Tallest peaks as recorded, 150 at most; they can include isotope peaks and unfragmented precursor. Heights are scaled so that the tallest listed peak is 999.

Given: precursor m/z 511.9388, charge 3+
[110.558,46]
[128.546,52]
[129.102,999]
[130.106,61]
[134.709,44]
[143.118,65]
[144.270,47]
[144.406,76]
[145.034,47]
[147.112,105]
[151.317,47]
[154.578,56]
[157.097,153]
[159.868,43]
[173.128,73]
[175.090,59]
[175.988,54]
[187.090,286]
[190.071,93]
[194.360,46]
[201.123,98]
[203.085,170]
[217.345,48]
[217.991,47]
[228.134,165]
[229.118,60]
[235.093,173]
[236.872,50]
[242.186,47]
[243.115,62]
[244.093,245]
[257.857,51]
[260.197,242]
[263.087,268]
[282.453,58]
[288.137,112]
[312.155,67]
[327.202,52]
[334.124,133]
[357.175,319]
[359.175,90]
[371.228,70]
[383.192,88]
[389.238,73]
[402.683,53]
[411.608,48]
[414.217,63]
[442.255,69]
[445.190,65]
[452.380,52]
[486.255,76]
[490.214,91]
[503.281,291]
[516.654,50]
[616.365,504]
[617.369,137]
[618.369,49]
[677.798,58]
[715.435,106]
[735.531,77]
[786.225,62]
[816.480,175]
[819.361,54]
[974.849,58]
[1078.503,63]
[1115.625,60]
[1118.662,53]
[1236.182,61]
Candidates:
  GVMMAVETVINELK, confident
Formula: C66H116N16O21S2
Mass error: +0.2 ppm
Cleavages seen: 11 of 13
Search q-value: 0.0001
Observed mass: 1532.795 Da
Peak annotations: 129.102 [a2], 616.365 [y5], 357.175 [internal-INE], 503.281 [y4], 263.087 [internal-MM], 244.093 [internal-NE], 260.197 [y2], 816.480 [y7], 235.093 [internal-MM-CO], 203.085 [internal-MA], 228.134 [internal-IN], 157.097 [b2], 617.369 [y5 13C], 334.124 [internal-MMA], 288.137 [b3], 715.435 [y6], 147.112 [y1], 201.123 [internal-TV], 490.214 [b5], 486.255 [y4-NH3], 173.128 [internal-TV-CO], 389.238 [y3], 371.228 [y3-H2O], 130.106 [a2 13C], 229.118 [internal-VE], 1115.625 [y10], 175.090 [internal-MA-CO], 327.202 [internal-VIN], 618.369 [y5 13C2], 242.186 [y2-H2O]

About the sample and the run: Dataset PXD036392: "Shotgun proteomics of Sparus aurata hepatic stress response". The sample material stems from Sparus aurata. Conditions of this sample: material: liver; trial: overcrowding; time: 54 days. Peptides were produced with trypsin as the protease. The instrument used was Q Exactive.